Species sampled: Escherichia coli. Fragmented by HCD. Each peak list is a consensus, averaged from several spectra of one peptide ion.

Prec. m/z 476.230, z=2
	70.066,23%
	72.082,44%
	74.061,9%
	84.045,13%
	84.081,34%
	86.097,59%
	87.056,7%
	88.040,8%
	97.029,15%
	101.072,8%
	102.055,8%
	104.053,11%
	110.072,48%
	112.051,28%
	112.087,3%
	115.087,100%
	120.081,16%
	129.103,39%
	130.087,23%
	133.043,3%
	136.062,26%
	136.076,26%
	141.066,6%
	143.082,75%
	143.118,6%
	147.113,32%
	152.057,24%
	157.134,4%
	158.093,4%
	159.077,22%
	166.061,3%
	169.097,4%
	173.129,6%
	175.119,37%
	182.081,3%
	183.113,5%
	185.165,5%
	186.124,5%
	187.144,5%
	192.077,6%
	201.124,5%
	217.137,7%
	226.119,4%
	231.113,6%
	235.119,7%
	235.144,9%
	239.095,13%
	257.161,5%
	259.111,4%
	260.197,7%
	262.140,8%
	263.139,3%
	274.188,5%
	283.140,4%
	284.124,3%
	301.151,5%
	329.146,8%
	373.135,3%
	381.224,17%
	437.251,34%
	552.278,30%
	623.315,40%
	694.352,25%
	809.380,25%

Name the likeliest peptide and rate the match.
#1 AADAADYVR 0.99

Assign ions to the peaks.
y1 (175.119); y2 (274.188); y3 (437.251); y4 (552.278); y5 (623.315); y6 (694.352); y7 (809.380); b2 (143.082); b4 (329.146); y1-NH3 (158.093); y2-NH3 (257.161); a2 (115.087); a4 (301.151); int YV-CO (235.144); int YV (263.139); int DAAD (373.135); immonium V (72.082); immonium D (88.040); immonium R-NH3 (112.087); immonium Y (136.076)

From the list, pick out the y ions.
y1, y2, y3, y4, y5, y6 and y7.

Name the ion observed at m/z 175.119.
m/z 175.119 is assigned as y1, that is, the last residue (R), charge 1+.